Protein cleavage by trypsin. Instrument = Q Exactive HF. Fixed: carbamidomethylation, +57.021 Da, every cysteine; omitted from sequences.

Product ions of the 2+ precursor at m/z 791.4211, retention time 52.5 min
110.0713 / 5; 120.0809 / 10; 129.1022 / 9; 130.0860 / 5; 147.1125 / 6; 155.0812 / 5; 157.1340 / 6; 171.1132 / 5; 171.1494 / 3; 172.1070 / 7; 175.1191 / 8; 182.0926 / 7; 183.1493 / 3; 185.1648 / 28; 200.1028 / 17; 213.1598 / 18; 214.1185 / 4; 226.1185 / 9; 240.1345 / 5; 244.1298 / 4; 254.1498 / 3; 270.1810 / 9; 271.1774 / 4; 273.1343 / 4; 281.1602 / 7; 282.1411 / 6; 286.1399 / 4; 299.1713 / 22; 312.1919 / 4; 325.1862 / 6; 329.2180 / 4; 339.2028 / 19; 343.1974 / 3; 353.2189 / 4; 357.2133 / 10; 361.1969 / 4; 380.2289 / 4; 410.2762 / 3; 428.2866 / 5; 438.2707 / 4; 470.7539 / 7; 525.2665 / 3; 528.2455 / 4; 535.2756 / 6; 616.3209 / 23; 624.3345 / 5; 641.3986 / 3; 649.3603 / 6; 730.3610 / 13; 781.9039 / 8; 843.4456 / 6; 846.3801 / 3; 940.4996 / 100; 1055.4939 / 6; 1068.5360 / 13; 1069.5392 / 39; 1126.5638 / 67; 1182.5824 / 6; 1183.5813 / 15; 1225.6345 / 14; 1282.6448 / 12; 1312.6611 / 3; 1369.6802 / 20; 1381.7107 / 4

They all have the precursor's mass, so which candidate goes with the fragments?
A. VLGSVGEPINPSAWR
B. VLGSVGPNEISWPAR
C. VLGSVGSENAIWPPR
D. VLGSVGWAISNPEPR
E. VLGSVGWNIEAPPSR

Answer: A (VLGSVGEPINPSAWR).

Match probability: 99%
Fragment matches: 940.4996 [y8]; 1126.5638 [y10]; 1069.5392 [y9]; 185.1648 [a2]; 616.3209 [y5]; 1369.6802 [y13]; 339.2028 [b4-H2O]; 213.1598 [b2]; 1225.6345 [y11]; 730.3610 [y6]; 357.2133 [b4]; 226.1185 [int GSV-H2O]; 270.1810 [b3]; 175.1191 [y1]; 470.7539 [y8^2+]; 325.1862 [int PIN]; 535.2756 [y9^2+]; 843.4456 [y7]; 171.1132 [int LG]; 624.3345 [b7-H2O]; 438.2707 [b5-H2O]; 329.2180 [a4]; 286.1399 [int VGE]; 361.1969 [y2]; 244.1298 [int GSV]; 1312.6611 [y12]